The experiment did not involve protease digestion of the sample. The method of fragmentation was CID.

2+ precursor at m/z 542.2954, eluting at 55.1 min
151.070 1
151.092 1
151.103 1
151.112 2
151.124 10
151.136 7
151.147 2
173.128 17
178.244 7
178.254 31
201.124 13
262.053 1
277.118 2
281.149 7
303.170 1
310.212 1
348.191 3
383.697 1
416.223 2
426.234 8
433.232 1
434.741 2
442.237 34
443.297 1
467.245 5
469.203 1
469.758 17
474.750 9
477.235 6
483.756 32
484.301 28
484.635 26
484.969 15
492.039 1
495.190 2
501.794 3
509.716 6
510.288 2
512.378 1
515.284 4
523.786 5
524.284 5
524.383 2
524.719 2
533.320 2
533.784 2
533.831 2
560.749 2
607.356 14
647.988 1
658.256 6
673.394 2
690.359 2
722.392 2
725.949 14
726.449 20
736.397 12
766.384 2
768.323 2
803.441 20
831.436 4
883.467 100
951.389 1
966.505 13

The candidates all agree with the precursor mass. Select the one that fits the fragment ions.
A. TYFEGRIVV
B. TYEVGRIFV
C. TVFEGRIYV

Chosen: C (TVFEGRIYV).

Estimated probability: 99%
Identified fragments: 281.149 -> y2; 607.356 -> y5; 736.397 -> y6; 883.467 -> y7; 442.237 -> y7++; 201.124 -> b2; 348.191 -> b3; 477.235 -> b4; 690.359 -> b6; 803.441 -> b7; 966.505 -> b8; 483.756 -> b8++; 433.232 -> y7-H2O++; 474.750 -> b8-H2O++; 173.128 -> a2; 533.784 -> parent-NH3++; 277.118 -> internal FE